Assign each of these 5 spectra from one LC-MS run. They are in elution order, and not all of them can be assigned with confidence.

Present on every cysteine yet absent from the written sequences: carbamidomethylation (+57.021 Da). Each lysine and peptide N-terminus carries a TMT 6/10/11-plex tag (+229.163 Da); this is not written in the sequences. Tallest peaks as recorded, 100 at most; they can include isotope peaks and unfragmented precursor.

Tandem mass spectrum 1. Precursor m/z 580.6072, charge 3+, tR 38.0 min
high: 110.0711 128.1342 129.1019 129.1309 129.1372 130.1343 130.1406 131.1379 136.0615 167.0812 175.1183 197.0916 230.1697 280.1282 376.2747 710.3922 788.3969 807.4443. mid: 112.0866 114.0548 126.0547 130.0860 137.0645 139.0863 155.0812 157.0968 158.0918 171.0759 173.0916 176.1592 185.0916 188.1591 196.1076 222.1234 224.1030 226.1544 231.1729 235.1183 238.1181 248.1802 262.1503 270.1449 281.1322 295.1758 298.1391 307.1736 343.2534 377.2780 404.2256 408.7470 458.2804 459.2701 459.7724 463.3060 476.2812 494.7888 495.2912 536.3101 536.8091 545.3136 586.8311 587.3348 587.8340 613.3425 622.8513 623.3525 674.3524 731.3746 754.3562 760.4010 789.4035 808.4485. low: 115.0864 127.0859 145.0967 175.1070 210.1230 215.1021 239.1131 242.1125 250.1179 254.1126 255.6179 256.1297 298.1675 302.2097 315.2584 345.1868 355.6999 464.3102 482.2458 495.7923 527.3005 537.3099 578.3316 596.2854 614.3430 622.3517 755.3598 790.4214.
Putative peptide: IDSEGGVSANHT[+79.9663]SR at M+1 80%; else IDSEGGVSANHTS[+79.9663]R at M+1 10%
These differ only in where the modification sits.
Source protein: Peroxisomal multifunctional enzyme type 2 (HSD17B4, P51659)
Fragment annotation for the first candidate:
| m/z | ion |
|---|---|
| 175.1183 | y1 +R |
| 262.1503 | y2 +S |
| 343.2534 | b1 +I |
| 458.2804 | b2 +D |
| 545.3136 | b3 +S |
| 674.3524 | b4 +E |
| 731.3746 | b5 +G |
| 788.3969 | b6 +G |
| 158.0918 | y1-NH3 |
| 345.1868 | y3-H3PO4 |
| 482.2458 | y4-H3PO4 |
| 596.2854 | y5-H3PO4 |
| 754.3562 | y7-H3PO4 |
| 527.3005 | b3-H2O |
| 315.2584 | a1 |
| 760.4010 | a6 |
| 110.0711 | Imm-H |
| 112.0866 | Imm-R-NH3 |
| 230.1697 | cleaved tag |
| 128.1342 | tag reporter |
| 129.1309 | tag reporter |
| 129.1372 | tag reporter |
| 130.1343 | tag reporter |
| 130.1406 | tag reporter |
| 131.1379 | tag reporter |
| 231.1729 | cleaved tag isotope |
| 755.3598 | y7-H3PO4 isotope |
| 789.4035 | b6 isotope |

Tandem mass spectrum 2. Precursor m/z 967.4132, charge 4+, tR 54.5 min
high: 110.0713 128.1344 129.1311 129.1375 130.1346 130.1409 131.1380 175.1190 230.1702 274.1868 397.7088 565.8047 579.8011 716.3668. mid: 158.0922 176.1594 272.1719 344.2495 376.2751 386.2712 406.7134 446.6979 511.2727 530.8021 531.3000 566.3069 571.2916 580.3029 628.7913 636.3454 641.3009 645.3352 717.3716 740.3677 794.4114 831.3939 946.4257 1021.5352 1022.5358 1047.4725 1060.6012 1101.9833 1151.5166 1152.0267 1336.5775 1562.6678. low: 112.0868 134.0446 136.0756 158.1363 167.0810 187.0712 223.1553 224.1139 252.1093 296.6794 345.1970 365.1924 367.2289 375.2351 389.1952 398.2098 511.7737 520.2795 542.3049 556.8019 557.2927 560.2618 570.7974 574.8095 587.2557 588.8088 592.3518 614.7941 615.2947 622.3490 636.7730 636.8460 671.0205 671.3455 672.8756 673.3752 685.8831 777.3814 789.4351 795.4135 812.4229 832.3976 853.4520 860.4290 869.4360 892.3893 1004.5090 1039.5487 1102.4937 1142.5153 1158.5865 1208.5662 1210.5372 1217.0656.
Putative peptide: RHS[+79.9663]SDINHLVTQGRES[+79.9663]PEGS[+79.9663]YTDDANQEVR 80%; else RHS[+79.9663]SDINHLVT[+79.9663]QGRESPEGS[+79.9663]YTDDANQEVR 10%; else RHSS[+79.9663]DINHLVTQGRES[+79.9663]PEGS[+79.9663]YTDDANQEVR 5%
These differ only in where the modification sits.
Source protein: Formin-binding protein 1-like (FNBP1L, Q5T0N5)
Fragment annotation for the first candidate:
| m/z | ion |
|---|---|
| 175.1190 | y1 +R |
| 274.1868 | y2 +V |
| 645.3352 | y5 +NQE |
| 716.3668 | y6 +A |
| 831.3939 | y7 +D |
| 946.4257 | y8 +D |
| 1047.4725 | y9 +T |
| 1210.5372 | y10 +Y |
| 386.2712 | b1 +R |
| 892.3893 | b5 |
| 446.6979 | b5^2+ |
| 560.2618 | b7^2+ +IN |
| 628.7913 | b8^2+ +H |
| 158.0922 | y1-NH3 |
| 1336.5775 | y12-H3PO4 |
| 1562.6678 | y14-H3PO4 |
| 592.3518 | b3-H3PO4 |
| 296.6794 | b3-H3PO4^2+ |
| 794.4114 | b5-H3PO4 |
| 397.7088 | b5-H3PO4^2+ |
| 1021.5352 | b7-H3PO4 |
| 511.2727 | b7-H3PO4^2+ |
| 1158.5865 | b8-H3PO4 |
| 579.8011 | b8-H3PO4^2+ |
| 636.3454 | b9-H3PO4^2+ |
| 685.8831 | b10-H3PO4^2+ |
| 187.0712 | int(EG) |
| 224.1139 | int(NH-CO) |
| 252.1093 | int(NH) |
| 365.1924 | int(INH) |
| 110.0713 | Imm-H |
| 112.0868 | Imm-R-NH3 |
| 136.0756 | Imm-Y |
| 230.1702 | cleaved tag |
| 128.1344 | tag reporter |
| 129.1311 | tag reporter |
| 129.1375 | tag reporter |
| 130.1346 | tag reporter |
| 130.1409 | tag reporter |
| 131.1380 | tag reporter |
| 398.2098 | b5-H3PO4^2+ isotope |
| 511.7737 | b7-H3PO4^2+ isotope |
| 580.3029 | b8-H3PO4^2+ isotope |
| 636.8460 | b9-H3PO4^2+ isotope |
| 717.3716 | y6 isotope |
| 795.4135 | b5-H3PO4 isotope |
| 832.3976 | y7 isotope |
| 1022.5358 | b7-H3PO4 isotope |

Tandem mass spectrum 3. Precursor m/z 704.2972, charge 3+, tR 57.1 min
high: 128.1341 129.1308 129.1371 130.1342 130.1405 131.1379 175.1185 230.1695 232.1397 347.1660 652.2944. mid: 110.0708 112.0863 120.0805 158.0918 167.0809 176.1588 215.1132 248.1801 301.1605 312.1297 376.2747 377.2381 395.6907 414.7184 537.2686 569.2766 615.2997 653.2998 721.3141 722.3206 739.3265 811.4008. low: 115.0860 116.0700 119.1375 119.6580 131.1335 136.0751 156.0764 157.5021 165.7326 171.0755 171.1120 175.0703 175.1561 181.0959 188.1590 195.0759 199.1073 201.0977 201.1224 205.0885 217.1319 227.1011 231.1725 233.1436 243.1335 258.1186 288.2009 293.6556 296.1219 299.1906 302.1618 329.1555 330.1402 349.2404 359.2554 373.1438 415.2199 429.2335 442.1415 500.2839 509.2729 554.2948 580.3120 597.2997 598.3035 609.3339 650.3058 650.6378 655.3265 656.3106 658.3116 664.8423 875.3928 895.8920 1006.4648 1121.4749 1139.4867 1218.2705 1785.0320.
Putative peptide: FCDSPT[+79.9663]SDLEM[+15.9949]RN[+0.9840]GR 90%
Mass error: -0.1 ppm; Explained intensity: 67%; Source protein: Zinc finger protein 609 (ZNF609, O15014)
Fragment annotation:
| m/z | ion |
|---|---|
| 175.1185 | y1 +R |
| 232.1397 | y2 +G |
| 347.1660 | y3 +N[+0.9840] |
| 650.3058 | y5 +M[+15.9949]R |
| 377.2381 | b1 +F |
| 537.2686 | b2 +C |
| 652.2944 | b3 +D |
| 739.3265 | b4 +S |
| 158.0918 | y1-NH3 |
| 215.1132 | y2-NH3 |
| 329.1555 | y3-H2O |
| 330.1402 | y3-NH3 |
| 721.3141 | b4-H2O |
| 1121.4749 | b8-H3PO4 |
| 349.2404 | a1 |
| 509.2729 | a2 |
| 243.1335 | int(LE) |
| 112.0863 | Imm-R-NH3 |
| 120.0805 | Imm-F |
| 230.1695 | cleaved tag |
| 128.1341 | tag reporter |
| 129.1308 | tag reporter |
| 129.1371 | tag reporter |
| 130.1342 | tag reporter |
| 130.1405 | tag reporter |
| 131.1335 | tag reporter |
| 131.1379 | tag reporter |
| 231.1725 | cleaved tag isotope |
| 233.1436 | y2 isotope |
| 653.2998 | b3 isotope |
| 722.3206 | b4-H2O isotope |

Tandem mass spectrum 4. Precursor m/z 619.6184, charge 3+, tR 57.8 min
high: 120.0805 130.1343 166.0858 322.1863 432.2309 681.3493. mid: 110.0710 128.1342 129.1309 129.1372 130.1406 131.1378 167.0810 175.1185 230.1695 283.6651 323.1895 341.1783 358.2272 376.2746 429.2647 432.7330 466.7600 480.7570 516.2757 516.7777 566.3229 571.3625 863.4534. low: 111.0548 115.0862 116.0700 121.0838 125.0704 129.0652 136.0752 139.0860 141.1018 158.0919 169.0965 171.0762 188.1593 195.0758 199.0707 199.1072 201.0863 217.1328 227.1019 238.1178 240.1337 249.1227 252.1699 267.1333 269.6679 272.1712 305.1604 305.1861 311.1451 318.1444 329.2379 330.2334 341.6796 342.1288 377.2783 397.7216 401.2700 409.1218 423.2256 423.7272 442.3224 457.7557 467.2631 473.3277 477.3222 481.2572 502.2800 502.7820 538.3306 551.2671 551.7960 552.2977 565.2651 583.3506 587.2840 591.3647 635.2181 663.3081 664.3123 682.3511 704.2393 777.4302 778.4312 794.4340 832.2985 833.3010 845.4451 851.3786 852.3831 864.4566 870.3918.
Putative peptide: QAHDLS[+79.9663]PAAESSSTF 99%
Mass error: +7.6 ppm; Explained intensity: 66%; Source protein: Supervillin (SVIL, O95425)
Fragment annotation:
| m/z | ion |
|---|---|
| 166.0858 | y1 +F |
| 267.1333 | y2 +T |
| 358.2272 | b1 +Q |
| 429.2647 | b2 +A |
| 566.3229 | b3 +H |
| 283.6651 | b3^2+ |
| 681.3493 | b4 +D |
| 341.1783 | b4^2+ |
| 794.4340 | b5 +L |
| 397.7216 | b5^2+ |
| 565.2651 | b8^2+ +S[+79.9663]PA |
| 249.1227 | y2-H2O |
| 863.4534 | b6-H3PO4 |
| 432.2309 | b6-H3PO4^2+ |
| 480.7570 | b7-H3PO4^2+ |
| 516.2757 | b8-H3PO4^2+ |
| 551.7960 | b9-H3PO4^2+ |
| 330.2334 | a1 |
| 401.2700 | a2 |
| 538.3306 | a3 |
| 141.1018 | int(PA-CO) |
| 169.0965 | int(PA) |
| 201.0863 | int(AE) |
| 240.1337 | int(PAA) |
| 110.0710 | Imm-H |
| 120.0805 | Imm-F |
| 230.1695 | cleaved tag |
| 128.1342 | tag reporter |
| 129.1309 | tag reporter |
| 129.1372 | tag reporter |
| 130.1343 | tag reporter |
| 130.1406 | tag reporter |
| 131.1378 | tag reporter |
| 121.0838 | Imm-F isotope |
| 341.6796 | b4^2+ isotope |
| 432.7330 | b6-H3PO4^2+ isotope |
| 481.2572 | b7-H3PO4^2+ isotope |
| 516.7777 | b8-H3PO4^2+ isotope |
| 552.2977 | b9-H3PO4^2+ isotope |
| 682.3511 | b4 isotope |
| 864.4566 | b6-H3PO4 isotope |

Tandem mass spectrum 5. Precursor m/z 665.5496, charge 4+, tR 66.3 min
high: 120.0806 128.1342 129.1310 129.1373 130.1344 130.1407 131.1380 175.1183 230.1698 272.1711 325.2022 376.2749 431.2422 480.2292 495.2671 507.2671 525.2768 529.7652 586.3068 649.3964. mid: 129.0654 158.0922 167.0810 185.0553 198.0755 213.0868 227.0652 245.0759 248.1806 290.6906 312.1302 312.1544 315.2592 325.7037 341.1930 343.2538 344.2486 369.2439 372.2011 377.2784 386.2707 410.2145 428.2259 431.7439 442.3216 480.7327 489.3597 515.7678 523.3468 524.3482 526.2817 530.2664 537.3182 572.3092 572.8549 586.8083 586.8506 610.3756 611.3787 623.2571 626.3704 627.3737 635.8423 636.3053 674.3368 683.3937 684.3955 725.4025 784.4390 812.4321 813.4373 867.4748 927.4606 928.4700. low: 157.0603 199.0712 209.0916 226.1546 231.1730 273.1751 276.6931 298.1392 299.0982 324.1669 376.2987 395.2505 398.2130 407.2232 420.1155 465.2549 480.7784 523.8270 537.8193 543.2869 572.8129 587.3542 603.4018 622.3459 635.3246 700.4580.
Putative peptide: RPPS[+79.9663]PDVIVLS[+79.9663]DNEQPSS[+79.9663]PR 95%
Mass error: -0.1 ppm; Explained intensity: 54%; Source protein: Transcriptional repressor p66-alpha (GATAD2A, Q86YP4)
Fragment annotation:
| m/z | ion |
|---|---|
| 175.1183 | y1 +R |
| 272.1711 | y2 +P |
| 623.2571 | y5 +PSS[+79.9663] |
| 312.1302 | y5^2+ |
| 386.2707 | b1 +R |
| 290.6906 | b3^2+ +PP |
| 480.2292 | b6^2+ +S[+79.9663]PD |
| 529.7652 | b7^2+ +V |
| 586.3068 | b8^2+ +I |
| 635.8423 | b9^2+ +V |
| 158.0922 | y1-NH3 |
| 341.1930 | y3-H3PO4 |
| 428.2259 | y4-H3PO4 |
| 525.2768 | y5-H3PO4 |
| 649.3964 | b4-H3PO4 |
| 325.2022 | b4-H3PO4^2+ |
| 431.2422 | b6-H3PO4^2+ |
| 480.7784 | b7-H3PO4^2+ |
| 537.3182 | b8-H3PO4^2+ |
| 586.8506 | b9-H3PO4^2+ |
| 312.1544 | int(PDV) |
| 230.1698 | cleaved tag |
| 128.1342 | tag reporter |
| 129.1310 | tag reporter |
| 129.1373 | tag reporter |
| 130.1344 | tag reporter |
| 130.1407 | tag reporter |
| 131.1380 | tag reporter |
| 231.1730 | cleaved tag isotope |
| 273.1751 | y2 isotope |
| 325.7037 | b4-H3PO4^2+ isotope |
| 431.7439 | b6-H3PO4^2+ isotope |
| 480.7327 | b6^2+ isotope |
| 526.2817 | y5-H3PO4 isotope |
| 530.2664 | b7^2+ isotope |
| 537.8193 | b8-H3PO4^2+ isotope |
| 586.8083 | b8^2+ isotope |
| 587.3542 | b9-H3PO4^2+ isotope |

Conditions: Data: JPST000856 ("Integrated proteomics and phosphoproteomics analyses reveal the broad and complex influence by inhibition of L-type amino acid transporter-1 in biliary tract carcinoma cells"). Sample origin: Homo sapiens. Recorded for this sample: strain: KKU-100; material: biliary tract cancer cells; extract: IMAC phosphopeptide enrichment. Proteins were digested with trypsin. The instrument in this experiment was Q Exactive.